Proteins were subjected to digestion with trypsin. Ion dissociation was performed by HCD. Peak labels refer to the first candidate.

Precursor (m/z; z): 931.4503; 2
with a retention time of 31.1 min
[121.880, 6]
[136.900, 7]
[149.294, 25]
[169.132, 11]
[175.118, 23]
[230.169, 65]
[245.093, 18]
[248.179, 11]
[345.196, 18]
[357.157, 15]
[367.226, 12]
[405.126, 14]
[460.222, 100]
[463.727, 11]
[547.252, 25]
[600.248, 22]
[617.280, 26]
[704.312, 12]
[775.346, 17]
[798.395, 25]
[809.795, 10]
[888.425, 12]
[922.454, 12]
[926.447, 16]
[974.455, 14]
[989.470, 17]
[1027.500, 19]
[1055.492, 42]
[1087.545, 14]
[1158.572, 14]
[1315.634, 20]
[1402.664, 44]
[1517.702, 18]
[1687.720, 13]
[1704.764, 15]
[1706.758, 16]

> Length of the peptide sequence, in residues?
Its length is 15 residues.

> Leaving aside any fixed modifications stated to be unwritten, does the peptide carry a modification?
Yes, the peptide bears a TMT 6/10/11-plex tag on the N-terminus and carbamidomethylation on C14.

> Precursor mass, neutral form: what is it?
The m/z less the proton mass (1.00728), all multiplied by 2, is 1860.886 Da.

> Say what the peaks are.
175.118	y_1
230.169	cleaved tag
345.196	b_1
460.222	b_2
547.252	b_3
600.248	y_5-NH3
617.280	y_5
704.312	y_6
775.346	y_7
888.425	y_8
922.454	prec-H2O^2+
974.455	b_7
989.470	y_9
1087.545	b_8
1158.572	b_9
1315.634	y_12
1402.664	y_13
1517.702	y_14

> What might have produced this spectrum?
[TMT6plex]-DDSPTQTLASPNAC[Carbamidomethyl]R
Confidence: 0.99
Other contenders: none

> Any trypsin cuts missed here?
Zero.